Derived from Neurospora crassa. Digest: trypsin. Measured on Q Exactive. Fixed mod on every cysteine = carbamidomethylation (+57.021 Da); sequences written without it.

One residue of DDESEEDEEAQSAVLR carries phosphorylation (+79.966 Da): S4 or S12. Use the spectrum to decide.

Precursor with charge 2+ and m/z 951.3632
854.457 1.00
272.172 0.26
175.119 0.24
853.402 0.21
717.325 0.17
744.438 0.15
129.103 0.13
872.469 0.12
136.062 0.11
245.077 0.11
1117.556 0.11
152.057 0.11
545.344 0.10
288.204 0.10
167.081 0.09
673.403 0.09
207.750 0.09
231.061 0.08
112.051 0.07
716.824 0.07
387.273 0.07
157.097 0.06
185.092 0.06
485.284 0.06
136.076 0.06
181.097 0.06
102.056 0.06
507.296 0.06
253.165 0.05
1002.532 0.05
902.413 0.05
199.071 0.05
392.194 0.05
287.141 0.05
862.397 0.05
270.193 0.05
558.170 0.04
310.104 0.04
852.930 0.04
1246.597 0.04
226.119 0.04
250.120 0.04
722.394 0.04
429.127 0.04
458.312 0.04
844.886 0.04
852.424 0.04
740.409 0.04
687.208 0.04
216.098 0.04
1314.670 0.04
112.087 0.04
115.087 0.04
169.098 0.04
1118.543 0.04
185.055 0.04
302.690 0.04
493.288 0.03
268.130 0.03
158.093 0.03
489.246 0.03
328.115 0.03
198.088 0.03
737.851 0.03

Evidence: y5 at 545.344, y7 at 744.438 and y10 at 1117.556. Fits S4. Does not fit S12. The modification is assigned to S4: DDES[Phospho]EEDEEAQSAVLR.

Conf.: 0.99
Peak assignments:
| m/z | ion |
|---|---|
| 175.119 | y1 |
| 288.204 | y2 |
| 387.273 | y3 |
| 458.312 | y4 |
| 545.344 | y5 |
| 673.403 | y6 |
| 744.438 | y7 |
| 1002.532 | y9 |
| 1117.556 | y10 |
| 1246.597 | y11 |
| 231.061 | b2 |
| 158.093 | y1-NH3 |
| 270.193 | y2-H2O |
| 429.127 | b4-H3PO4 |
| 558.170 | b5-H3PO4 |
| 687.208 | b6-H3PO4 |
| 102.056 | imm. E |
| 112.087 | imm. R-NH3 |